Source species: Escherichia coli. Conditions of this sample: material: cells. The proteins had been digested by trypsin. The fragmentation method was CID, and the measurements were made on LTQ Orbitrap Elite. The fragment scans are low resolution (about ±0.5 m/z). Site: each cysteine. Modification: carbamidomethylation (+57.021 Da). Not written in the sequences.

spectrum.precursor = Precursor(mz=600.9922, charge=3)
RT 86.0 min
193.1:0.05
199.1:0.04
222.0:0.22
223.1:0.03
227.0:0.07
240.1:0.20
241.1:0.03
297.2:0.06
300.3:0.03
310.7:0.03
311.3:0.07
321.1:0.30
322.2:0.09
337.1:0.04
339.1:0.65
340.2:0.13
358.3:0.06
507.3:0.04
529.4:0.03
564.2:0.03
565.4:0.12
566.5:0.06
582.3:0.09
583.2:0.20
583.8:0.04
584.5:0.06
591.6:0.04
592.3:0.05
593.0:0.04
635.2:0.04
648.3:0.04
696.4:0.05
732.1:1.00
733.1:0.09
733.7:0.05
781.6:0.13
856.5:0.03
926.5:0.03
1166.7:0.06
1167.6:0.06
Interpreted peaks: 565.4 -> y(5), 696.4 -> y(6), 856.5 -> y(7), 1166.7 -> y(10), 583.8 -> y(10)++, 732.1 -> y(13)++, 781.6 -> y(14)++, 564.2 -> y(15)+++, 240.1 -> b(2), 339.1 -> b(3), 507.3 -> b(5), 635.2 -> b(6), 222.0 -> b(2)-H2O, 321.1 -> b(3)-H2O, 311.3 -> a(3), 566.5 -> y(5) isotope
Best match: [-17.0265]-QKVPAKPVNCMGLTFK
Estimated confidence: 99%
Mods: cyclisation to pyroglutamate on the N-terminus
Molecular formula: C81H133N21O21S2
Calculated mass: 1799.9426 Da
Error: +6.7 ppm
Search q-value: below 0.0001
Measured neutral mass: 1799.955 Da
Residues whose order the peaks leave open: P4-A5, P7-N9, G12-K16